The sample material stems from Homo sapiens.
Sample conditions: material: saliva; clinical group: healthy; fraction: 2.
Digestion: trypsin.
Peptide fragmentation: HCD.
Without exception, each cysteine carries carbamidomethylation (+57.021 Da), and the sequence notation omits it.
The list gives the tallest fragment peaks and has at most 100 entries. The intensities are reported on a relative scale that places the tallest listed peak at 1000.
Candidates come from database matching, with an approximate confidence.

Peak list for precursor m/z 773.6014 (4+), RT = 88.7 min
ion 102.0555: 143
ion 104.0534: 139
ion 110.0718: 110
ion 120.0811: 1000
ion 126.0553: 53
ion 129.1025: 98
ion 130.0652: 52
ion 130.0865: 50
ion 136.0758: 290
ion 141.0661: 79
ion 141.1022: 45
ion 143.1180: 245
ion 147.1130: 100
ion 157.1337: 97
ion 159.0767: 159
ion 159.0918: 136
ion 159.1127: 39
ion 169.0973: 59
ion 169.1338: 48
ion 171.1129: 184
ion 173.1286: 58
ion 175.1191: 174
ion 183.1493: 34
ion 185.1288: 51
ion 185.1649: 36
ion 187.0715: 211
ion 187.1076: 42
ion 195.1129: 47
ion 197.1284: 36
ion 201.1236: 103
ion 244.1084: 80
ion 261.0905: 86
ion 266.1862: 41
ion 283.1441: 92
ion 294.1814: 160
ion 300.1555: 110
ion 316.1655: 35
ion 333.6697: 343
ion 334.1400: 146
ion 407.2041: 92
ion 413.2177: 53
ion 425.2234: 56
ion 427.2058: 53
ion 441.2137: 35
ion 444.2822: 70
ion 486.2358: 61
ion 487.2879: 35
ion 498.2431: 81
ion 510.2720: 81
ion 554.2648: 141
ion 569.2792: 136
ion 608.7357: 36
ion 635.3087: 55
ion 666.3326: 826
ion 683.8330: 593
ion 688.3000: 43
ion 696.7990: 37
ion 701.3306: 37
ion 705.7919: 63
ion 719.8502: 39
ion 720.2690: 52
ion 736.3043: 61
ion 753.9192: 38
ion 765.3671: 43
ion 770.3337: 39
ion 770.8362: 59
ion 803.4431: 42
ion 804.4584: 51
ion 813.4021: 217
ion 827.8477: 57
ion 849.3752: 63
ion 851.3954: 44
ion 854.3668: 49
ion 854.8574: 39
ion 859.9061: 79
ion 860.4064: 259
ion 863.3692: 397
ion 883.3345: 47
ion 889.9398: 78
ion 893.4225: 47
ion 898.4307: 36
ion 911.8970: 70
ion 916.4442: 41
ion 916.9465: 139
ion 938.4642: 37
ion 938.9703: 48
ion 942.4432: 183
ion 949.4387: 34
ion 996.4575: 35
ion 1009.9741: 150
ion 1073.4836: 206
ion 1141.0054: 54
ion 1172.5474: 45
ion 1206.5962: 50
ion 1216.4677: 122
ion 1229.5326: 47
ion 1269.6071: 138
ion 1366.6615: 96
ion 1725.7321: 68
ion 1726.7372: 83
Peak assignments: {"175.1191": "y1 +R", "427.2058": "y3 +HD", "498.2431": "y4 +A", "569.2792": "y5 +A", "666.3326": "y6 +P", "333.6697": "y6 2+", "813.4021": "y7 +F", "407.2041": "y7 2+", "942.4432": "y8 +E", "1073.4836": "y9 +M", "1172.5474": "y10 +V", "1269.6071": "y11 +P", "635.3087": "y11 2+", "1366.6615": "y12 +P", "683.8330": "y12 2+", "889.9398": "y16 2+", "938.4642": "y17 2+ +P", "187.0715": "b2 +GE", "334.1400": "b3 +F", "1216.4677": "b10", "608.7357": "b10 2+", "705.7919": "b12 2+ +PP", "827.8477": "b14 2+ +PF", "1725.7321": "b15 +A", "863.3692": "b15 2+", "911.8970": "b16 2+ +P", "854.3668": "b15-H2O 2+", "854.8574": "b15-NH3 2+", "159.0767": "a2", "141.1022": "int(AP-CO)", "169.0973": "int(AP)", "169.1338": "int(PV-CO)", "195.1129": "int(PP)", "197.1284": "int(PV)", "261.0905": "int(ME)", "294.1814": "int(PPV)", "316.1655": "int(PFA)", "413.2177": "int(PPFA)", "425.2234": "int(PPVM)", "510.2720": "int(PPPFA)", "554.2648": "int(PPVME)", "701.3306": "int(PPVMEF)", "102.0555": "imm. E", "104.0534": "imm. M", "110.0718": "imm. H", "120.0811": "imm. F", "136.0758": "imm. Y", "938.9703": "y17 2+ isotope", "1726.7372": "b15 isotope"}
Best candidate: GEFYSENHHN[Deamidated]PPPFAPPVMEFPAAHDR, 50% / GEFYSEN[Deamidated]HHNPPPFAPPVMEFPAAHDR, 45%
From protein: Bactericidal permeability-increasing protein (BPI, P17213) | Location: 257-283 | Species: Homo sapiens | Precursor neutral mass: 3090.376 Da